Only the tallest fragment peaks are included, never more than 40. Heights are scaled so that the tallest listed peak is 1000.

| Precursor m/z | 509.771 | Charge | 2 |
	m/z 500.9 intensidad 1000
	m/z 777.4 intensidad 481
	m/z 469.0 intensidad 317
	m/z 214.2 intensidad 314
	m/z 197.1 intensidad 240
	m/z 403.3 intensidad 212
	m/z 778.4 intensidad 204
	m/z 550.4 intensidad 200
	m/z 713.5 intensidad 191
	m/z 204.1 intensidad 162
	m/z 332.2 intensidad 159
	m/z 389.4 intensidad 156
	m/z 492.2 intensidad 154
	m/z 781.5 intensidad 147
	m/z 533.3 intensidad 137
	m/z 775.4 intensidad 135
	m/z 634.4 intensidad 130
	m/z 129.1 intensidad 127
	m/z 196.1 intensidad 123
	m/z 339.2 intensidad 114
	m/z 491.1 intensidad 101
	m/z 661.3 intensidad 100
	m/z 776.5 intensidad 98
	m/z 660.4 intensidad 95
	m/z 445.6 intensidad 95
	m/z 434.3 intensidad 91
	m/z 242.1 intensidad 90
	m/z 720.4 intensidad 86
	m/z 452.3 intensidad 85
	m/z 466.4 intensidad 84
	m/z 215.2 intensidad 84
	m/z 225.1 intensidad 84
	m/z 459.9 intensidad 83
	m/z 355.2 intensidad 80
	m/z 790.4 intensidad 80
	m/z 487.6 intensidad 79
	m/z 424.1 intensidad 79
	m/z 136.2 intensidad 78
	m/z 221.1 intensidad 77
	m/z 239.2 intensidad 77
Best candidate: QIGGLM[Oxidation]AQGK
Estimated confidence: confident
Mods: oxidation on M6; Formula: C42H75N13O14S; Theoretical neutral mass: 1017.5277 Da; Intensity explained: 56%; Cleavages seen: 6 of 9; Organism: Ruminiclostridium cellulolyticum
Peak annotations: 129.1 [y(1)-H2O], 204.1 [y(2)], 214.2 [a(2)], 225.1 [b(2)-NH3], 242.1 [b(2)], 332.2 [y(3)], 339.2 [b(4)-NH3], 389.4 [y(8)(2+)], 403.3 [y(4)], 452.3 [b(5)-NH3], 500.9 [p-H2O(2+)], 533.3 [y(5)-NH3], 550.4 [y(5)], 720.4 [y(7)], 777.4 [y(8)], 778.4 [y(8) isotope]

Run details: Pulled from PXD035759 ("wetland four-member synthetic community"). A four-species synthetic wetland community (cellulolytic fermenter, sulfate reducer, hydrogenotrophic and acetoclastic methanogens) was grown on cellulose for 7 days, with or without daily sulfate addition, to study cross-feeding and the response to sulfate intrusion. The sample: organism: Ruminiclostridium cellulolyticum + Desulfovibrio vulgaris + Methanospirillum hungatei + Methanosaeta concilii; strain: H10 + Hildenborough + JF-1 + GP6; material: cells (quad-culture cell pellet); medium: modified VM medium with 10 g/L cellulose. The proteins had been digested by trypsin. The instrument in this experiment was LTQ Orbitrap Elite; ions were fragmented by HCD. The fragment scans are low resolution (about ±0.5 m/z).